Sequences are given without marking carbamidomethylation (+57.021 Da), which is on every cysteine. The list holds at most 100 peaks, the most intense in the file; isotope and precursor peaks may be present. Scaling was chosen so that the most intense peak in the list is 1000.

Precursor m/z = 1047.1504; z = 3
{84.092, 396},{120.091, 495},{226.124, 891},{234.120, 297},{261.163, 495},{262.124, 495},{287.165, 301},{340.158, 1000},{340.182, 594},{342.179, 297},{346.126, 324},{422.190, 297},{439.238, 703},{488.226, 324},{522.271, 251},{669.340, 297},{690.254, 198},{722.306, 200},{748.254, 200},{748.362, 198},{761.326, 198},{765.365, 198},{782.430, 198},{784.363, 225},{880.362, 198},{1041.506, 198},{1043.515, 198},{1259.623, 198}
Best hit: GYFPQNVSEEISGEETLYQWLFNFNK (prob. 0.60)
Measured neutral mass: 3138.429 Da
Interpreted peaks: 522.271 (y4) | 669.340 (y5) | 782.430 (y6) | 1041.506 (prec-NH3+++) | 1259.623 (y9)

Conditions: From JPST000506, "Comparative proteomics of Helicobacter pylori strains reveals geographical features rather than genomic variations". The sample: organism: Helicobacter pylori. The digest was prepared with trypsin.